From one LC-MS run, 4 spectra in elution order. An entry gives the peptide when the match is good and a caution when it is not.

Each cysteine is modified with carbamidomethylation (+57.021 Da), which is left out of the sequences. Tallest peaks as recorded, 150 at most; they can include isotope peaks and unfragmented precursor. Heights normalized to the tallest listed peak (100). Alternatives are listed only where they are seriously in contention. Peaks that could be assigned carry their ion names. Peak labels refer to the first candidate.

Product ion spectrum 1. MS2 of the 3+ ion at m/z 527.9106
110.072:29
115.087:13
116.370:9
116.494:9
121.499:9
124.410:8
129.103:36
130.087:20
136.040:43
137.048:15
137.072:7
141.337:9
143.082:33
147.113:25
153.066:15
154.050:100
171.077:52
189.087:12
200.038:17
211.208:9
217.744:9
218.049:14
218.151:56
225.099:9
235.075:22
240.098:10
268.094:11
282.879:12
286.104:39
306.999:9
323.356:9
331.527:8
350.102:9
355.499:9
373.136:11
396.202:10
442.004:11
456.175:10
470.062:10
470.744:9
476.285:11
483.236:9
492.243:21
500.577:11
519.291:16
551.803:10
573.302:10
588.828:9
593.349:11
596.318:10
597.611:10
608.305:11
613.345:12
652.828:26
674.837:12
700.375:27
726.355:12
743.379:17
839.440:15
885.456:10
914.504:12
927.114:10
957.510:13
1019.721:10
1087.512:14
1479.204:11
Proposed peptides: unassigned

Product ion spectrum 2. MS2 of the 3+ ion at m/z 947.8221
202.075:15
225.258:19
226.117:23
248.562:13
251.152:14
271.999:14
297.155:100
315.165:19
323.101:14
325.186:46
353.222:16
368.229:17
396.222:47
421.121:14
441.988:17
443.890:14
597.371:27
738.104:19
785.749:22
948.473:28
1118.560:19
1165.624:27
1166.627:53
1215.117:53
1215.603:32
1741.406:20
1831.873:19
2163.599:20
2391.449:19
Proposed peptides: not identified

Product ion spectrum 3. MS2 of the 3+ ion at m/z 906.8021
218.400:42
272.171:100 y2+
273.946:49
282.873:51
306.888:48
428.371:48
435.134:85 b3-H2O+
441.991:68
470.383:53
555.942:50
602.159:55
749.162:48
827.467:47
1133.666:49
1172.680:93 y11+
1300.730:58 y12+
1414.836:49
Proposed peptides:
- EYCQPVLTEGQLQGEALLAAFKPR (prob. 0.60)
- another sequence or form (prob. 0.40)

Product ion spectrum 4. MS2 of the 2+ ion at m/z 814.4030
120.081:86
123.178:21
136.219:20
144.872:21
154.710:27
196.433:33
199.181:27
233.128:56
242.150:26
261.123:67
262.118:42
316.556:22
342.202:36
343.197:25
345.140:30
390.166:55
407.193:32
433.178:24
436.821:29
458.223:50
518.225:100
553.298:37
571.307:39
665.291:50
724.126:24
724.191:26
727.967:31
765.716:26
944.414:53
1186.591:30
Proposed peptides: no confident match

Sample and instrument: Sample organism: Sparus aurata. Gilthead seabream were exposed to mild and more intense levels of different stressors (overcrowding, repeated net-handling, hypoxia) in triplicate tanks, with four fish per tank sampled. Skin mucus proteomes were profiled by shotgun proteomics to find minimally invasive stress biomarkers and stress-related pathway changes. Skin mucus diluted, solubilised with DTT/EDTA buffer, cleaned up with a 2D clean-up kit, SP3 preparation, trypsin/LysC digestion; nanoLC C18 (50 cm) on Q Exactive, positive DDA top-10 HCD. The sample: material: skin mucus; treatment: hypoxia. Proteins were cut into peptides with trypsin. Instrument used: Q Exactive.